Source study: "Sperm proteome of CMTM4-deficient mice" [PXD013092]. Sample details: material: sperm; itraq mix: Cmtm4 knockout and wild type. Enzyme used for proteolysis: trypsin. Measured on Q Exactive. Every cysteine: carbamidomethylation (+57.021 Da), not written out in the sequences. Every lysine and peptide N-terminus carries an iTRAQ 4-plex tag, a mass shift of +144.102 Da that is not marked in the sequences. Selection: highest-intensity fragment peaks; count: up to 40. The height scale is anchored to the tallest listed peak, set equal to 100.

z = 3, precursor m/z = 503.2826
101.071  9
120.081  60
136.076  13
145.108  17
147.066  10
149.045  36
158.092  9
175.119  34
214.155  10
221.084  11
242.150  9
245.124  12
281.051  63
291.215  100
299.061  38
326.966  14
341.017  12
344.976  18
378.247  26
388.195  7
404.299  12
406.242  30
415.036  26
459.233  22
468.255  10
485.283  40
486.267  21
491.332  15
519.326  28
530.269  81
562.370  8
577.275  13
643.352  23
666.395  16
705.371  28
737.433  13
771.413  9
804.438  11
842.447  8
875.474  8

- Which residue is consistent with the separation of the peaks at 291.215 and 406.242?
  A residue mass of 115.027, that of aspartate (D), matches the observed gap of 115.027.

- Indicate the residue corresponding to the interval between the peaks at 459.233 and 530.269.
  The gap amounts to 71.036; the matching residue is alanine (A) at residue mass 71.037.

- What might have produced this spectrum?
  QDAAIQAFLDK
P(correct): 99%

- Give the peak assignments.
  101.071 (immonium Q) | 120.081 (immonium F) | 145.108 (intact tag) | 214.155 (int(IQ-CO)) | 242.150 (int(IQ)) | 291.215 (y1) | 388.195 (b2) | 406.242 (y2) | 459.233 (b3) | 519.326 (y3) | 530.269 (b4) | 643.352 (b5) | 666.395 (y4) | 737.433 (y5) | 771.413 (b6) | 842.447 (b7)